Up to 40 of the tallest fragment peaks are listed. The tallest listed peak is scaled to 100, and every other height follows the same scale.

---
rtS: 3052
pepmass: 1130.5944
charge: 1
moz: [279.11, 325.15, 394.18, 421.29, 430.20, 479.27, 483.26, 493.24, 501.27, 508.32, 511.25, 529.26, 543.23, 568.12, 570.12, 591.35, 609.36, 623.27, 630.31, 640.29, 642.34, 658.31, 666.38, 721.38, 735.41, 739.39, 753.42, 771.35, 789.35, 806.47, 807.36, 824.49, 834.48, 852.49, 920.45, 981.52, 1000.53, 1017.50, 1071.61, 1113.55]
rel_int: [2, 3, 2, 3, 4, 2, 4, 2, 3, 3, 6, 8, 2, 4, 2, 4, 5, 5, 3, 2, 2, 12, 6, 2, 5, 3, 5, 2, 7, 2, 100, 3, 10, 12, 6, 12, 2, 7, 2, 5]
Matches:
1. IPIPSTGSVEM | confident
Chemical formula: C49H83N11O17S
Precursor error: +16.1 ppm
Matched intensity: 78%
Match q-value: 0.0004
From protein: Kunitz-type protease inhibitor 1 (SPINT1, O43278)
Protein's organism: Homo sapiens
Neutral mass: 1129.587 Da
Fragment annotation:
mz,ion
279.11,y2
623.27,y6
807.36,y8
920.45,y9
1017.50,y10
421.29,b4
508.32,b5
609.36,b6
666.38,b7
753.42,b8
852.49,b9
981.52,b10
789.35,y8-18
591.35,b6-18
735.41,b8-18
834.48,b9-18
824.49,a9
1113.55,p-17
430.20,internal-PSTGS
529.26,internal-PSTGSV

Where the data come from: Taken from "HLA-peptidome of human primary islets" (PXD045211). This one is from Homo sapiens. Conditions of this sample: material: pancreatic islets; clinical group: non-diabetic donor; treatment: none (untreated); extract: HLA class I-bound peptides (W6/32 immunoprecipitation). Digestion enzyme: none used. The mass spectrometer used for acquisition was timsTOF SCP.